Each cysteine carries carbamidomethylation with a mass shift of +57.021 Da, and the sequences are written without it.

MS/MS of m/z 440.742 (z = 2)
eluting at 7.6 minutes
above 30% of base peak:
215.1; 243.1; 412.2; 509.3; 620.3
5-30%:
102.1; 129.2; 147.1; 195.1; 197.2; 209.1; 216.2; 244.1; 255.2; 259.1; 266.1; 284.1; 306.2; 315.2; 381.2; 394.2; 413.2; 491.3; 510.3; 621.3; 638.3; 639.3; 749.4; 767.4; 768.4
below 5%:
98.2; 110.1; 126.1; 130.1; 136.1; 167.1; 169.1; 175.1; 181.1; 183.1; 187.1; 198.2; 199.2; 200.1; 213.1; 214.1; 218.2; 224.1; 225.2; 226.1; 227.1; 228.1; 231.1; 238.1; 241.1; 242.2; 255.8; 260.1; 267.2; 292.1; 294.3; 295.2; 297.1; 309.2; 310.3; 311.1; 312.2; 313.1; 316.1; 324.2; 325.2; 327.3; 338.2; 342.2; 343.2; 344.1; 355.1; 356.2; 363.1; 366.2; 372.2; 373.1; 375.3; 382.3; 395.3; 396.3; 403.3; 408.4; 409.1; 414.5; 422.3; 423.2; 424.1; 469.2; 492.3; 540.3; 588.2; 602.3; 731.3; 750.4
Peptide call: IEEPPPAK (firm)
Molecular formula: C40H65N9O13
Protein: Titin (TTN, Q8WZ42)
Residues: 10499-10506
Residues the ladder does not order: none
Fragment matches: y1 +K (147.1), y2 +A (218.2), y3 +P (315.2), y4 +P (412.2), y5 +P (509.3), y5²⁺ (255.2), y6 +E (638.3), y7 +E (767.4), b2 +IE (243.1), b3 +E (372.2), y1-H2O (129.2), y3-H2O (297.1), y7-H2O (749.4), a2 (215.1), y4 13C (413.2), y5 13C (510.3), y6 13C (639.3), y7 13C (768.4)

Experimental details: Source organism: Homo sapiens. Recorded for this sample: material: skeletal muscle biopsy; clinical group: healthy (no neuromuscular disorder); extract: whole tissue protein lysate, tryptic digest. The protease used was trypsin. How were the spectra acquired? On Orbitrap Fusion Lumos, using HCD. Fragments were measured at unit resolution, so match them within 0.5 m/z.